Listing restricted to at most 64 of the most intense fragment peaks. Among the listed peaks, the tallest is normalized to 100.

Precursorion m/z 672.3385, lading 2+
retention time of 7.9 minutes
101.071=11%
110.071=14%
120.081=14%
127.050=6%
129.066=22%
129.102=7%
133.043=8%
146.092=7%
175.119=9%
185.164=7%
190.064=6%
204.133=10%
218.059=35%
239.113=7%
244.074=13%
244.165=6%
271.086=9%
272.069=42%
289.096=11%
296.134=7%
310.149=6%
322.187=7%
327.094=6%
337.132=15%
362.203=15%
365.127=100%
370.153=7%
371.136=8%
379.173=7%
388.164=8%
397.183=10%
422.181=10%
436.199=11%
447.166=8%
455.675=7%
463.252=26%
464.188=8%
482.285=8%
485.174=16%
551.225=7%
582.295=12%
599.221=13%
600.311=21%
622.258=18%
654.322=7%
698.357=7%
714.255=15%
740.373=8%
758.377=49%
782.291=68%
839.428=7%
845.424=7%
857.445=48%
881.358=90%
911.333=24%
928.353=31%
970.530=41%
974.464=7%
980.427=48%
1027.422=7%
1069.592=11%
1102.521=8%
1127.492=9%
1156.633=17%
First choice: QLQEFTDLGHR [90%]
Calculated monoisotopic mass: 1342.6630 Da
Mass error: -0.4 ppm
Bond coverage: 6 of 10
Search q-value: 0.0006
Measured neutral mass: 1342.662 Da
Peaks accounted for: {"imm H": 110.071, "imm F": 120.081, "a1": 101.071, "y1": 175.119, "y9": 1102.521, "y4": 482.285, "y7": 845.424, "y6": 698.357, "y8": 974.464}

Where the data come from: The digestion used trypsin. Acquisition was done on Orbitrap Fusion Lumos.